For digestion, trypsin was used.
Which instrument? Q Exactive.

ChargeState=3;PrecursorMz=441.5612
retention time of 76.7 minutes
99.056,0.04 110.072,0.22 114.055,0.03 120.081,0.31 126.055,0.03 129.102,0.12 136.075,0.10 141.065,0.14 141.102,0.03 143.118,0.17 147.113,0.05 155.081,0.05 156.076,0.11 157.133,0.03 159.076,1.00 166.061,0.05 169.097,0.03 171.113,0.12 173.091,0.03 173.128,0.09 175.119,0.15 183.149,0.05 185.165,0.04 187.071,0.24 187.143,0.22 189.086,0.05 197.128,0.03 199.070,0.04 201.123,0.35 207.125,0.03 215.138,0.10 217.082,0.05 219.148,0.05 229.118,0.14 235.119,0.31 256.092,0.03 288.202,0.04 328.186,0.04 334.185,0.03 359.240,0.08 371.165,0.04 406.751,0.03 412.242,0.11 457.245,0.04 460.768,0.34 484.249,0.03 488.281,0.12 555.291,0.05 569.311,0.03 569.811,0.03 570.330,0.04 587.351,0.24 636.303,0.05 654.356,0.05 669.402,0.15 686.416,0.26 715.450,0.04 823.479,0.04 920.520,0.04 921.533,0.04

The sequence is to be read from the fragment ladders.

Since the precursor at m/z 441.5612 has charge 3+, its neutral mass is 1321.662 Da.

From the C-terminus, the y series, with water plus one proton (19.018) as its origin:
y1 175.119: +156.101 = R
y2 288.202: +113.083 = L/I
y3 359.240: +71.038 = A
y4 488.281: +129.041 = E
y5 587.351: +99.070 = V
y6 686.416: +99.065 = V
y7 823.479: +137.063 = H
y8 920.520: +97.041 = P
Step from the last y ion to MH+: 402.15 = a gap that this step does not resolve

Partial sequence: <gap 402.15>PHVVEALR. Any L could be I.

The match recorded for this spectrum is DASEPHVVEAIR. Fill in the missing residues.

402.15 Da is DASE, whose residues add up to 402.139.
Whole peptide: calculated 1321.663 Da, measured 1321.662.

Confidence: 0.99
Explained peaks:
110.072,immonium H
159.076,a2
175.119,y1
187.071,b2
189.086,internal-SE-CO
199.070,internal-SE-H2O
201.123,internal-VE-CO
207.125,internal-PH-CO
217.082,internal-SE
229.118,internal-VE
235.119,internal-PH
256.092,b3-H2O
288.202,y2
328.186,internal-VVE
334.185,internal-PHV
359.240,y3
412.242,y7++
460.768,y8++
488.281,y4
570.330,y5-NH3
587.351,y5
686.416,y6
823.479,y7
920.520,y8